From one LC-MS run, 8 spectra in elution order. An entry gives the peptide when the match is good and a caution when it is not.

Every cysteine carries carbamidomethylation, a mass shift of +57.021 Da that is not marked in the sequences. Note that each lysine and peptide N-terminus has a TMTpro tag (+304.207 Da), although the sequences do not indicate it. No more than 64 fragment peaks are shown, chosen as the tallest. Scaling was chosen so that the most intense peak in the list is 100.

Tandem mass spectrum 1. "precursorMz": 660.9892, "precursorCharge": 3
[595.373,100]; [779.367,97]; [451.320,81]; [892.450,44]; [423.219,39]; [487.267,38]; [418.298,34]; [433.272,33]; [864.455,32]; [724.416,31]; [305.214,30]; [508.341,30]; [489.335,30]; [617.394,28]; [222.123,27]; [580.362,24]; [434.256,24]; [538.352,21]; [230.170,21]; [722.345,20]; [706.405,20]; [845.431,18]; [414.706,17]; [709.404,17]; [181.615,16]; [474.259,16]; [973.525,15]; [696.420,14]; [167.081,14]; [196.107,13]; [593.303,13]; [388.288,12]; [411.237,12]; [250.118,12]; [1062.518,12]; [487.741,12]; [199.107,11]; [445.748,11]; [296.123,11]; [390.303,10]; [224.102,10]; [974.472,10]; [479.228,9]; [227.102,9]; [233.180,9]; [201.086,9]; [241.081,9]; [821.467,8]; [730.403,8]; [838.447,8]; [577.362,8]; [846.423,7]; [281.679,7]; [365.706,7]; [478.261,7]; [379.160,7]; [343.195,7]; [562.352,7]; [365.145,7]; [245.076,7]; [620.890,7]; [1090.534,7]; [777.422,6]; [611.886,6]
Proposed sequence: QCEGITS(+79.97)PEGSK
Probability correct: 0.95
Modifications: phosphorylation on S7
Formula: C67[13C]14H136N17[15N]4O31PS
Share of listed intensity explained: 47%
Bonds covered: 10 of 11
Residues the ladder does not order: T6-S7
Fragment annotation: internal PE-CO = 199.107 | internal PE = 227.102 | whole tag = 305.214 | y5++ = 411.237 | b1 = 433.272 | y6-H3PO4++ = 445.748 | y1 = 451.320 | y2 = 538.352 | y3-H2O = 577.362 | b2 = 593.303 | y3 = 595.373 | y4-H2O = 706.405 | b3 = 722.345 | y4 = 724.416 | b4 = 779.367 | y5 = 821.467 | a5 = 864.455 | b5 = 892.450 | b7-H3PO4 = 1062.518

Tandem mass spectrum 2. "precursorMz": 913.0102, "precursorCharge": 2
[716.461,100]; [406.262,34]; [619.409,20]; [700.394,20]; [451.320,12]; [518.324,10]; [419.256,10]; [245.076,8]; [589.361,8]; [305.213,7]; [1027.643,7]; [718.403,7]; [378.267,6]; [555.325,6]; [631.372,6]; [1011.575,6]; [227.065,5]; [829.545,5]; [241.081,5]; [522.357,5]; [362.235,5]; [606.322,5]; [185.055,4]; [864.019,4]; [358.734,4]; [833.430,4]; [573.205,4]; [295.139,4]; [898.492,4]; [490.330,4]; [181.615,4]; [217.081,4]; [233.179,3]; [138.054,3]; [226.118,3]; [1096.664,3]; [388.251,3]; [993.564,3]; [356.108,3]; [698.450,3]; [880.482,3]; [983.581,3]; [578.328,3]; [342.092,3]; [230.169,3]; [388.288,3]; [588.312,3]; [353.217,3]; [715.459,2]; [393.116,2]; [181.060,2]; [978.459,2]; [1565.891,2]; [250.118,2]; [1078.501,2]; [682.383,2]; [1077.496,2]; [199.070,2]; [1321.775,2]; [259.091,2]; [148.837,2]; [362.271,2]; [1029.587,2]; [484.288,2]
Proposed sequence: TPQS(+79.97)PTLPPAK
Probability correct: 0.95
Modifications: phosphorylation on S4
Formula: C67[13C]14H136N15[15N]4O25P
Share of listed intensity explained: 60%
Bonds covered: 8 of 10
Residues the ladder does not order: P2-Q3, P5-T6
Fragment annotation: internal PQ = 226.118 | whole tag = 305.213 | a1 = 378.267 | internal PQS(+79.97) = 393.116 | b1 = 406.262 | y1 = 451.320 | y2 = 522.357 | y3 = 619.409 | b3 = 631.372 | y4-H2O = 698.450 | b4-H3PO4 = 700.394 | y4 = 716.461 | y5 = 829.545 | precursor-H3PO4++ = 864.019 | b6-H3PO4 = 898.492 | b6-H2O = 978.459 | b7-H3PO4 = 1011.575 | y7 = 1027.643 | y8-H3PO4 = 1096.664 | y10-H3PO4 = 1321.775

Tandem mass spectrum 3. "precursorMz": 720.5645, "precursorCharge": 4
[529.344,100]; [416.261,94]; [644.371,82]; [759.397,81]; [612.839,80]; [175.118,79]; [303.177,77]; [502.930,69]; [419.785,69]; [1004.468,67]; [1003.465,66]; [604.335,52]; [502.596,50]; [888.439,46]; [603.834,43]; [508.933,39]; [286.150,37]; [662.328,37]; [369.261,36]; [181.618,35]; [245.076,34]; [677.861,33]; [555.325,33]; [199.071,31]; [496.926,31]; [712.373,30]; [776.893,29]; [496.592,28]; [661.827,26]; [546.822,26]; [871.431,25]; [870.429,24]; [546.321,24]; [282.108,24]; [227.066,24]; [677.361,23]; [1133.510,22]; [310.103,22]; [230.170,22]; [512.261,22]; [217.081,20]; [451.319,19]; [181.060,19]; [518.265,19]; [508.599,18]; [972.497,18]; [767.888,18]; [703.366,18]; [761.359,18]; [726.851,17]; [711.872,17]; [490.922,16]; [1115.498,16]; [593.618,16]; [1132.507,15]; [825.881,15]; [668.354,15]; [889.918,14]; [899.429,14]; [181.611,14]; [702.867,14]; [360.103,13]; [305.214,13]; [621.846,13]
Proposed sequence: KTSS(+79.97)DDES(+79.97)EEDEDDLLQR
Probability correct: 0.60
Also possible: KTS(+79.97)SDDES(+79.97)EEDEDDLLQR, 0.40
These differ only in where the modification sits.
Fragment annotation under the best match: y1 = 175.118 | internal DE-CO = 217.081 | internal DE-H2O = 227.066 | internal DE = 245.076 | y2-NH3 = 286.150 | y2 = 303.177 | whole tag = 305.214 | internal DDE = 360.103 | b1++ = 369.261 | y3 = 416.261 | b2++ = 419.785 | y4 = 529.344 | b5-H3PO4++ = 555.325 | b6-H3PO4++ = 612.839 | y5 = 644.371 | b6++ = 661.827 | b6++ M+1 = 662.328 | b7-H3PO4++ = 677.361 | b7-H3PO4++ M+1 = 677.861 | y6 = 759.397 | y7-H2O = 870.429 | y7-H2O M+1 = 871.431 | y7 = 888.439 | y8 = 1003.465 | y8 M+1 = 1004.468 | y9 = 1132.507

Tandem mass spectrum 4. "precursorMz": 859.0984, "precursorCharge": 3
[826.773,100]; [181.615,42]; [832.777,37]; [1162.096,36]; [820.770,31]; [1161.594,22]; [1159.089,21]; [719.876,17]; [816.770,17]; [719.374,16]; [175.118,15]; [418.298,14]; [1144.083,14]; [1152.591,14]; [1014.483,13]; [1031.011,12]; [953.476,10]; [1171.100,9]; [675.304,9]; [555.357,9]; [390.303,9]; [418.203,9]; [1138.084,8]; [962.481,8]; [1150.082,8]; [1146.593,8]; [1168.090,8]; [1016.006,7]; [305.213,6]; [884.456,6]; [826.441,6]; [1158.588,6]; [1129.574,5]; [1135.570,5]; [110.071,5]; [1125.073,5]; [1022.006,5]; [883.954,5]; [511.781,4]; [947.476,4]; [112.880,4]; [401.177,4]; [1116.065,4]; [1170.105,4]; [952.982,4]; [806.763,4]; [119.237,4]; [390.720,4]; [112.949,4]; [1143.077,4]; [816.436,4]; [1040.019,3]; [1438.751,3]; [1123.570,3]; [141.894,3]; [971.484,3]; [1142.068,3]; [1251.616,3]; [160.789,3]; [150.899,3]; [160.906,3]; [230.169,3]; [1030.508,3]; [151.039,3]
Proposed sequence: LHSS(+79.97)SLELGPRPLEQENER
Probability correct: 0.55
Also possible: LHS(+79.97)SSLELGPRPLEQENER, 0.35
These differ only in where the modification sits.
Fragment annotation under the best match: imm(H) = 110.071 | y1 = 175.118 | whole tag = 305.213 | a1 = 390.303 | y3-NH3 = 401.177 | y3 = 418.203 | b1 = 418.298 | b2 = 555.357 | y5 = 675.304 | y12++ = 719.374 | y12++ M+1 = 719.876 | precursor-H3PO4+++ = 826.441 | y15++ = 883.954 | y15++ M+1 = 884.456 | y8 = 1014.483 | y18-H3PO4++ = 1030.508

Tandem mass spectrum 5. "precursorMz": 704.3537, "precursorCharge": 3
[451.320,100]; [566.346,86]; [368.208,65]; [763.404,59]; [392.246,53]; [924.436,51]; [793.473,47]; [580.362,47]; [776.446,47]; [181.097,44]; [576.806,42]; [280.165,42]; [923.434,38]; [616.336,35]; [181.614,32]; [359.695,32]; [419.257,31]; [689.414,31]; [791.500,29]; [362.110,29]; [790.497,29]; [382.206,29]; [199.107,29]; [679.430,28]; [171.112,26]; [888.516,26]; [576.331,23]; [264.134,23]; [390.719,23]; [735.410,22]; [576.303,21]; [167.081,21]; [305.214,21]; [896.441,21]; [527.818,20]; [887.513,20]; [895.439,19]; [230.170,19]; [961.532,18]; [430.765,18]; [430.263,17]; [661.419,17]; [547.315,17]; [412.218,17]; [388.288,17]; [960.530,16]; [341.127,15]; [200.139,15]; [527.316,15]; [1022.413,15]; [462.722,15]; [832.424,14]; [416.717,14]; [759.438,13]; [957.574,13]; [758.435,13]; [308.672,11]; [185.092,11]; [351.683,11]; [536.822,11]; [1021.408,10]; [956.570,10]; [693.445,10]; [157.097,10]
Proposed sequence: NQS(+79.97)FCPTVNLDK
Probability correct: 0.99
Modifications: phosphorylation on S3
Formula: C76[13C]14H146N19[15N]4O30PS
Share of listed intensity explained: 33%
Bonds covered: 7 of 11
Residues the ladder does not order: S3-C5, P6-V8
Fragment annotation: whole tag = 305.214 | internal PTVN = 412.218 | b1 = 419.257 | y1 = 451.320 | y7-H2O++ = 536.822 | b2 = 547.315 | y2 = 566.346 | b3-H3PO4 = 616.336 | y3-H2O = 661.419 | y3 = 679.430 | b4-H3PO4 = 763.404 | y4-NH3 = 776.446 | y4 = 793.473 | b5-H3PO4 = 923.434 | b5 = 1021.408

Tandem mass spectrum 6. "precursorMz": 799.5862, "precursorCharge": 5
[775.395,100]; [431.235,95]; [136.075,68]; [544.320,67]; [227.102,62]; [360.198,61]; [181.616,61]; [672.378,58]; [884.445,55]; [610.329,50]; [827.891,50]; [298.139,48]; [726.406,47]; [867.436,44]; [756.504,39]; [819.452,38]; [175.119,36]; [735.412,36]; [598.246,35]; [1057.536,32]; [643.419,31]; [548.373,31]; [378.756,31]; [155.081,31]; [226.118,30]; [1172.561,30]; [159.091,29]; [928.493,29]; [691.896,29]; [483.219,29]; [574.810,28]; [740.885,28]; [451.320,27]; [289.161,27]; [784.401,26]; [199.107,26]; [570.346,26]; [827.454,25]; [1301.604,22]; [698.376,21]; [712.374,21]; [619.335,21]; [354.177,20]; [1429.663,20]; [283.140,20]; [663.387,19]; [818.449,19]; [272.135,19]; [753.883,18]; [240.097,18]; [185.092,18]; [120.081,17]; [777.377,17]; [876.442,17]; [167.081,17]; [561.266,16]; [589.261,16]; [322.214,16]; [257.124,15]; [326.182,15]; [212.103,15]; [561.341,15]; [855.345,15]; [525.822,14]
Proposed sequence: RLS(+79.97)LPNTAWGSPSPEAAGYPGAGAEDEQQQLAANR
Probability correct: 0.99
Modifications: phosphorylation on S3
Formula: C162[13C]7H263N48[15N]2O60P
Share of listed intensity explained: 77%
Bonds covered: 17 of 34
Residues the ladder does not order: R1-A8, P12-S13, P14-Y19, P20-A22, G23-A24
Fragment annotation: imm(Y) = 136.075 | internal PG = 155.081 | imm(W) = 159.091 | internal SP-H2O = 167.081 | y1 = 175.119 | internal SP = 185.092 | internal PE-CO = 199.107 | internal PN = 212.103 | internal PGA = 226.118 | internal PE = 227.102 | internal QQ = 257.124 | y2-NH3 = 272.135 | internal PGAG = 283.140 | y2 = 289.161 | internal PEA = 298.139 | b3-H3PO4++ = 322.214 | internal PGAGA = 354.177 | y3 = 360.198 | b4-H3PO4++ = 378.756 | y4 = 431.235 | internal PGAGAE = 483.219 | y5 = 544.320 | b8-H3PO4++ = 570.346 | b7-H2O++ = 574.810 | internal PEAAGY = 589.261 | b8-H2O++ = 610.329 | b8++ = 619.335 | b3-H3PO4 = 643.419 | b9-H3PO4++ = 663.387 | y6 = 672.378 | b10-H3PO4++ = 691.896 | b9++ = 712.374 | b11-H3PO4++ = 735.412 | b10++ = 740.885 | b4-H3PO4 = 756.504 | b11-H2O++ = 775.395 | b11++ = 784.401 | b13-H3PO4++ = 827.454 | y16++ = 827.891 | b13-H2O++ = 867.436 | b13++ = 876.442 | y8 = 928.493 | y9 = 1057.536 | y10 = 1172.561 | y11 = 1301.604 | y13 = 1429.663

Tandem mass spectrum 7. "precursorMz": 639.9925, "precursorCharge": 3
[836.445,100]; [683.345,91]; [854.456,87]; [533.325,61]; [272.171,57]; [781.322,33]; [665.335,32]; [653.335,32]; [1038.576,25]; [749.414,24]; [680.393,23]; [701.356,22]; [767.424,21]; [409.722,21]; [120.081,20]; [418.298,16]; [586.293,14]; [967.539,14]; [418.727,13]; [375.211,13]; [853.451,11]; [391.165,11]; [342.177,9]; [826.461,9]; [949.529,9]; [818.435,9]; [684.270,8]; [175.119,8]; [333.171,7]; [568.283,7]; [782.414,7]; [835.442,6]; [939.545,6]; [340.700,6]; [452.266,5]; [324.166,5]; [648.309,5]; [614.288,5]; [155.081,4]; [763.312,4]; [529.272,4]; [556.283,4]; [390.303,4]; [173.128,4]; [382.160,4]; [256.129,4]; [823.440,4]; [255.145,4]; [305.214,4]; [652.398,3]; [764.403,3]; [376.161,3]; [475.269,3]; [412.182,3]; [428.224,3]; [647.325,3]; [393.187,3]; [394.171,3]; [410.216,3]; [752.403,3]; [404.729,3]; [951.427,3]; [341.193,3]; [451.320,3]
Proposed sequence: IDFSSIAVPGTSS(+79.97)PR
Probability correct: 0.95
Modifications: phosphorylation on S13
Formula: C75[13C]7H134N19[15N]2O29P
Share of listed intensity explained: 76%
Bonds covered: 11 of 14
Residues the ladder does not order: G10-S13
Fragment annotation: imm(F) = 120.081 | internal PG = 155.081 | y1 = 175.119 | y2-NH3 = 255.145 | internal PGT = 256.129 | y2 = 272.171 | whole tag = 305.214 | y3-H3PO4 = 341.193 | y7-H3PO4++ = 342.177 | y7-H2O++ = 382.160 | a1 = 390.303 | y7++ = 391.165 | b1 = 418.298 | y4-H3PO4 = 428.224 | y5-H3PO4 = 529.272 | b2 = 533.325 | y6-H3PO4 = 586.293 | a3 = 652.398 | b3 = 680.393 | y7-H3PO4 = 683.345 | y6 = 684.270 | b4-H2O = 749.414 | y7-H2O = 763.312 | b4 = 767.424 | y7 = 781.322 | y8-H3PO4 = 782.414 | a5 = 826.461 | b5-H2O = 836.445 | y9-H3PO4 = 853.451 | b5 = 854.456 | a6 = 939.545 | b6-H2O = 949.529 | y9 = 951.427 | b6 = 967.539 | b7 = 1038.576

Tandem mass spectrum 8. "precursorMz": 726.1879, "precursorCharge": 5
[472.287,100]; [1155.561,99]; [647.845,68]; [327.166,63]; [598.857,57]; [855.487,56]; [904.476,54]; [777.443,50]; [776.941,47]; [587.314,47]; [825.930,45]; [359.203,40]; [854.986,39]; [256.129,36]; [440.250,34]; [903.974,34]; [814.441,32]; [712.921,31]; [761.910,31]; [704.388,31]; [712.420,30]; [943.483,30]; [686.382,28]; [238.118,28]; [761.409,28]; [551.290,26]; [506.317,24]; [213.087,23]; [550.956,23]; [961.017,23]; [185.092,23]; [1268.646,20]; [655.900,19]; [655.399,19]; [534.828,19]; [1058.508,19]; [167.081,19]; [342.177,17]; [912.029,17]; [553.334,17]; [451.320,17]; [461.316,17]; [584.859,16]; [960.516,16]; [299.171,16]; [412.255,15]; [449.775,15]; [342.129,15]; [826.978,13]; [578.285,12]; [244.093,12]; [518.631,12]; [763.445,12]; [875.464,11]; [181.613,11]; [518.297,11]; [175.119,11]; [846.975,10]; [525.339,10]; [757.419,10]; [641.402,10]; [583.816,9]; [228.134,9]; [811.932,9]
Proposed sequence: RPLSAS(+79.97)LGQLNEVGLPSAAILPDEGAVDLPSR
Probability correct: 0.60
Also possible: RPLS(+79.97)ASLGQLNEVGLPSAAILPDEGAVDLPSR, 0.35
These differ only in where the modification sits.
Fragment annotation under the best match: internal PS-H2O = 167.081 | y1 = 175.119 | internal PS = 185.092 | internal PD = 213.087 | y4-NH3++ = 228.134 | internal PSA-H2O = 238.118 | internal NE = 244.093 | internal PSA = 256.129 | internal LGQ = 299.171 | internal PSAA = 327.166 | internal PDE = 342.129 | y3-NH3 = 342.177 | y3 = 359.203 | internal LGQL = 412.255 | internal PSAAI = 440.250 | b6-H3PO4++ = 449.775 | b1 = 461.316 | y4 = 472.287 | b7-H3PO4++ = 506.317 | b8-H3PO4++ = 534.828 | internal PSAAIL = 553.334 | y11++ = 578.285 | b8++ = 583.816 | y5 = 587.314 | b9-H3PO4++ = 598.857 | b9++ = 647.845 | b10-H3PO4++ = 655.399 | b10-H3PO4++ M+1 = 655.900 | y6 = 686.382 | b10++ = 704.388 | b11-H3PO4++ = 712.420 | b11-H3PO4++ M+1 = 712.921 | y7 = 757.419 | b11++ = 761.409 | b11++ M+1 = 761.910 | b12-H3PO4++ = 776.941 | b12-H3PO4++ M+1 = 777.443 | y8 = 814.441 | b12++ = 825.930 | b14-H3PO4++ = 854.986 | b14-H3PO4++ M+1 = 855.487 | b13++ = 875.464 | b14++ = 903.974 | b14++ M+1 = 904.476 | y9 = 943.483 | b15++ = 960.516 | b15++ M+1 = 961.017 | y10 = 1058.508 | y11 = 1155.561 | y12 = 1268.646

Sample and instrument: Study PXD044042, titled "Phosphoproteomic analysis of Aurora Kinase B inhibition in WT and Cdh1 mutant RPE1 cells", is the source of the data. This sample is of Homo sapiens origin. Conditions of this sample: strain: RPE1; material: cells; tmt mix: wild type and Cdh1 mutant, barasertib and untreated. Enzyme: trypsin. Instrument: Orbitrap Eclipse, HCD.